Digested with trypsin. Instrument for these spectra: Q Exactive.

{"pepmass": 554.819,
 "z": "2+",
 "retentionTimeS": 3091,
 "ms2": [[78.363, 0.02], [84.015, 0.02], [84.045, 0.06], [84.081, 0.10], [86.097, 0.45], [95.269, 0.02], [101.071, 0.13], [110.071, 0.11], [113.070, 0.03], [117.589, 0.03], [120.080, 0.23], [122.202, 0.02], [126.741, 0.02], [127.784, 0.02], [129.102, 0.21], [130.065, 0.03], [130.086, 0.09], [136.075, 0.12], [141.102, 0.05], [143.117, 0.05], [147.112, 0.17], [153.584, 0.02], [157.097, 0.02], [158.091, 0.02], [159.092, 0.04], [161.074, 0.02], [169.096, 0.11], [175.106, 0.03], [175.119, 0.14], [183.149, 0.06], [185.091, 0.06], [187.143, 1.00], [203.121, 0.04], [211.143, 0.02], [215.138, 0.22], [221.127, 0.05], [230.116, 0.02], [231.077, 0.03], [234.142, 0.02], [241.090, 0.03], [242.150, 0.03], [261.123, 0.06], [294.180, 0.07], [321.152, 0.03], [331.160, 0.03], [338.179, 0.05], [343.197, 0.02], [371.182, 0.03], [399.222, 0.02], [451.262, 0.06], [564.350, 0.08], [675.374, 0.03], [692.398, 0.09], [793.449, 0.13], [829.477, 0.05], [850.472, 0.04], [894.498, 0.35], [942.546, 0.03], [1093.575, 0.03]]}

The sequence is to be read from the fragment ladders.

The precursor at m/z 554.819 with charge 2+ has a neutral mass of 1107.623 Da.

Series: y; read from: C-terminus; start: water plus a proton (19.018):
y1 175.119: +156.101 = R
y2 338.179: +163.060 = Y
y3 451.262: +113.083 = L/I
y4 564.350: +113.088 = L/I
y5 692.398: +128.048 = Q
y6 793.449: +101.051 = T
y7 894.498: +101.049 = T
The gap from the last y ion to the whole peptide (MH+) is 214.13, which corresponds to maybe L/I + T; order not shown

The steps fix <gap 214.13>TTQLLYR, where a mass stands for residues that they leave open. L is written for L/I.

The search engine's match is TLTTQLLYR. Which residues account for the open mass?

TL weighs 214.132, for the gap of 214.13.
Its calculated mass is 1107.629 Da, and the precursor gives 1107.623.

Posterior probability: 99%
Fragment annotation: 187.14: a2; 86.10: immonium L/I; 894.50: y7; 215.14: b2; 175.12: y1; 101.07: immonium Q; 793.45: y6; 136.08: immonium Y; 692.40: y5; 564.35: y4; 84.05: immonium Q-17; 451.26: y3; 338.18: y2; 331.16: int(TTQ); 242.15: int(QL); 675.37: y5-17; 321.15: y2-17; 343.20: int(TQL); 399.22: b4-18; 158.09: y1-17